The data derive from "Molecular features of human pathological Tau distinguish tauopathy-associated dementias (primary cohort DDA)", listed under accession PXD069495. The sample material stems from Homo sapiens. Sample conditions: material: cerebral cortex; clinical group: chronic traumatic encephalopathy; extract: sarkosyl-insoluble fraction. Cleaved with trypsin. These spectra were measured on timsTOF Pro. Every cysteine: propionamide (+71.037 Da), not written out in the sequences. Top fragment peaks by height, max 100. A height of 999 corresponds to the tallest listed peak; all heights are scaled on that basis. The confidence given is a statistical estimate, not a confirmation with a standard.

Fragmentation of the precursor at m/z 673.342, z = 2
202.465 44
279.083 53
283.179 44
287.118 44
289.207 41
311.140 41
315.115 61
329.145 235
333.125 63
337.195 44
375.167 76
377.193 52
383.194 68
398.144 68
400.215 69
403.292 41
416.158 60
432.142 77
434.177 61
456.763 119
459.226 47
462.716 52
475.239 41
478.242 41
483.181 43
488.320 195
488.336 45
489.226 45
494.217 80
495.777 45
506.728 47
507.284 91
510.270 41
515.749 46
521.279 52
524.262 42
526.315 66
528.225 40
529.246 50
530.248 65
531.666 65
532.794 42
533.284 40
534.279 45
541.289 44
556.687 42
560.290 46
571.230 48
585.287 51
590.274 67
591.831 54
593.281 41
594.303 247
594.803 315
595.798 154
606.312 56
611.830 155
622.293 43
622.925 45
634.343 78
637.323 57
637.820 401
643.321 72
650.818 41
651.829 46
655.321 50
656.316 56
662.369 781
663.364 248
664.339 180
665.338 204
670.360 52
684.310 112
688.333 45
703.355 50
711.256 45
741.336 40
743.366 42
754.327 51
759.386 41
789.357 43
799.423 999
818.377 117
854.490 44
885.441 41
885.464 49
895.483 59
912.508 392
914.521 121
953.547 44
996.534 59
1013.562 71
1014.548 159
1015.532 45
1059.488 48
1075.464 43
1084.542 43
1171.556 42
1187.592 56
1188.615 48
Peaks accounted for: {"y4": 488.320, "y5": 662.369, "y6": 799.423, "y6++": 400.215, "y7": 912.508, "y7++": 456.763, "y8": 1013.562, "y8++": 507.284, "y9": 1187.592, "y9++": 594.303, "y10++": 637.820, "b3": 333.125, "b4": 434.177, "b6": 684.310, "b10": 1171.556, "y7-NH3": 895.483, "y8-NH3": 996.534, "b3-H2O": 315.115, "b4-H2O": 416.158, "b5-H2O": 529.246, "a6": 656.316, "prec-H2O++": 664.339, "int. CSI": 375.167, "y9++ isotope": 594.803}
Interpretation: ASCTLHCSILR
Posterior probability: 99%
Calculated mass: 1344.6642 Da
Matched intensity: 49%
Backbone bonds with an ion: 8 of 10
Measured neutral mass: 1344.669 Da